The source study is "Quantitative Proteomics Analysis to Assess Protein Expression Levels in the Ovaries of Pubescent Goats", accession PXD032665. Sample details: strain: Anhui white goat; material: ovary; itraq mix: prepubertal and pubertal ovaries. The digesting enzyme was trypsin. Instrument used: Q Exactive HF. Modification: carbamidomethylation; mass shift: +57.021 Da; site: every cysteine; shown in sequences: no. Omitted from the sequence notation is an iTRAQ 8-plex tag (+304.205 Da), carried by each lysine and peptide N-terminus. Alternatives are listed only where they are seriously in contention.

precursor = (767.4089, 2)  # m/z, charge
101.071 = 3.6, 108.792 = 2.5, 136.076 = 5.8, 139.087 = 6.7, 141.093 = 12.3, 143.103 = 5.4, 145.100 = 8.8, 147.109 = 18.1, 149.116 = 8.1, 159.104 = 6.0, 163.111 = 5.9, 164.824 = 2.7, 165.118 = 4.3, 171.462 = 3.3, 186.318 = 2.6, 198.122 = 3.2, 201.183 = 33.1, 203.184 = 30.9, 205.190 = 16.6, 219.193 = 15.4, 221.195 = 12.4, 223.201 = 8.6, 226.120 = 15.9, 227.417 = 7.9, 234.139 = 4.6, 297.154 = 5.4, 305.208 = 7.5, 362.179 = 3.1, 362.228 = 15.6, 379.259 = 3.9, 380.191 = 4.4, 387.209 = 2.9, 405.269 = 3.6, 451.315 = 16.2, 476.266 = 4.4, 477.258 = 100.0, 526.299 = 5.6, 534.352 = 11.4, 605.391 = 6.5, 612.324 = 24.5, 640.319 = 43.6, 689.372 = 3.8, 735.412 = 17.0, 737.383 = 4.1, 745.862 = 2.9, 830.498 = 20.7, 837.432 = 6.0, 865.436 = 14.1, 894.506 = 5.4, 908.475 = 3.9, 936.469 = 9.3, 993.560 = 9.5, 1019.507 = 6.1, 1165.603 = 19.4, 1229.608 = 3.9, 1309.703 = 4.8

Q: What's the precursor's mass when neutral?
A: Multiplying (m/z − 1.00728) by 2 gives a neutral mass of 1532.803 Da.

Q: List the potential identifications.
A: GDYPQAM[Oxidation]K
Reliability: 0.99

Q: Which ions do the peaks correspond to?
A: 101.071 -> imm Q; 136.076 -> imm Y; 297.154 -> PQA internal; 362.228 -> b1; 451.315 -> y1; 477.258 -> b2; 534.352 -> y2-CH4SO; 605.391 -> y3-CH4SO; 612.324 -> a3; 640.319 -> b3; 735.412 -> precursor-CH4SO^2; 737.383 -> b4; 830.498 -> y5-CH4SO; 837.432 -> a5; 865.436 -> b5; 894.506 -> y5; 908.475 -> a6; 936.469 -> b6; 993.560 -> y6-CH4SO; 1019.507 -> b7-CH4SO